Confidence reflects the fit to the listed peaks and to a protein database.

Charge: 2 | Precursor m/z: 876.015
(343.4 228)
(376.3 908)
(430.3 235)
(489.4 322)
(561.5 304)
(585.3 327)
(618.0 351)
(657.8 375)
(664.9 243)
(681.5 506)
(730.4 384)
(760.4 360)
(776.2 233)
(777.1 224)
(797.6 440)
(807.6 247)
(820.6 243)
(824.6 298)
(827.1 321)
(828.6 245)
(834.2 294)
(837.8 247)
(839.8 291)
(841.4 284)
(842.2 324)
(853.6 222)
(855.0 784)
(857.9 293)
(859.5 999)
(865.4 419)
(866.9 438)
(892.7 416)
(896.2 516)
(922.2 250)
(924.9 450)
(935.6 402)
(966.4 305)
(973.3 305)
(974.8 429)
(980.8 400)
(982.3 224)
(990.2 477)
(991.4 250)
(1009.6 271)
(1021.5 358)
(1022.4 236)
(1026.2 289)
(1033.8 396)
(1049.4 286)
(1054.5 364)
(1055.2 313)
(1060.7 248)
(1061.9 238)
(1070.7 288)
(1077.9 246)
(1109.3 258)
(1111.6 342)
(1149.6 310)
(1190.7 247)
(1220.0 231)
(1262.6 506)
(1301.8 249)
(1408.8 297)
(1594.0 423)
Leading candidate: (+229.16)-LSMSLMEQLLK(+229.16)
Match confidence: secure, 99%
Alternatives: none
Chemical formula: C72[13C]8H141N15[15N]2O21S2; Matched intensity: 27%; Bonds covered: 8 of 10; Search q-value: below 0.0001; Protein: Nucleoporin NUP188 (NUP188, Q5SRE5); Protein's organism: Homo sapiens; Stretches of unproven order: S4-M6
Ion assignments: 343.4 = b1 | 376.3 = y1 | 430.3 = b2 | 489.4 = y2 | 561.5 = b3 | 730.4 = y4 | 841.4 = y5-H2O | 859.5 = y5 | 866.9 = p-H2O^2 | 1021.5 = b7 | 1022.4 = b7 13C | 1149.6 = b8 | 1190.7 = y8 | 1262.6 = b9 | 1408.8 = y10

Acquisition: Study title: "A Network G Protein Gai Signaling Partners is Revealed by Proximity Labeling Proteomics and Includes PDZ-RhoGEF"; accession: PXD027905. The sample comes from Homo sapiens. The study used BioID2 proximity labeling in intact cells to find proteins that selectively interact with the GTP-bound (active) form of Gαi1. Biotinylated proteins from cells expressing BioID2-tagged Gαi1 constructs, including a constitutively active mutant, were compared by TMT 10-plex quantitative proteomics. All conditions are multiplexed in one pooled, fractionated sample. Digest: trypsin. Spectra were recorded on Orbitrap Fusion using CID fragmentation. Fragment masses are of low resolution, good to about 0.5 m/z.